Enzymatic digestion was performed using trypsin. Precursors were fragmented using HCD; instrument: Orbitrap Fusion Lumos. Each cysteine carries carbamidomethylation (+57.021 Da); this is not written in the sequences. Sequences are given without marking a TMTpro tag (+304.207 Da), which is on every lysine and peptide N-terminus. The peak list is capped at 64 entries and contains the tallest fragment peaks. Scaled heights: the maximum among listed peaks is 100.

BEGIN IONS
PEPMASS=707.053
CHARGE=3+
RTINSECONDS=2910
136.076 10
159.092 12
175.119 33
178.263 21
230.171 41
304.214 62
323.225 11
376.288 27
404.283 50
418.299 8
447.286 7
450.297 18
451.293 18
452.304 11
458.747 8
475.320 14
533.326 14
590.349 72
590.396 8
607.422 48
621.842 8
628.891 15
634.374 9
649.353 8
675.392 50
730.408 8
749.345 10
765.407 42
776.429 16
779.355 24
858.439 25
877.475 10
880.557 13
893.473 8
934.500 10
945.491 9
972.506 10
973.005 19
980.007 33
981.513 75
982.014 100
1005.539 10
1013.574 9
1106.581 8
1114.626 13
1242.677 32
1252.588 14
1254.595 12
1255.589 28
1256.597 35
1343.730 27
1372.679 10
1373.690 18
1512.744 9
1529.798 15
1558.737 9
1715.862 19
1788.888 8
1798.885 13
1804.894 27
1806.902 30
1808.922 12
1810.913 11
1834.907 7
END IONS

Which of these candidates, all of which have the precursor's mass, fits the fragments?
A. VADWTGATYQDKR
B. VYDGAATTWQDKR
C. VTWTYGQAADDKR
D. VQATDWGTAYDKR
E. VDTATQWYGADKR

A
b and y ions matched in the spectrum: 21 for A, 8 for B, 8 for C, 10 for D and 10 for E.

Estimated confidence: 99%
Peak identities: 136.076 = immonium Y, 159.092 = immonium W, 175.119 = y1, 304.214 = y2++, 376.288 = a1, 404.283 = b1, 475.320 = b2, 590.349 = b3, 590.396 = y2-NH3, 607.422 = y2, 621.842 = y8++, 765.407 = y10++, 776.429 = b4, 858.439 = y12++, 877.475 = b5, 934.500 = b6, 1005.539 = b7, 1013.574 = y5, 1106.581 = b8, 1114.626 = y6, 1242.677 = y8, 1343.730 = y9, 1512.744 = b11, 1529.798 = y10, 1715.862 = y12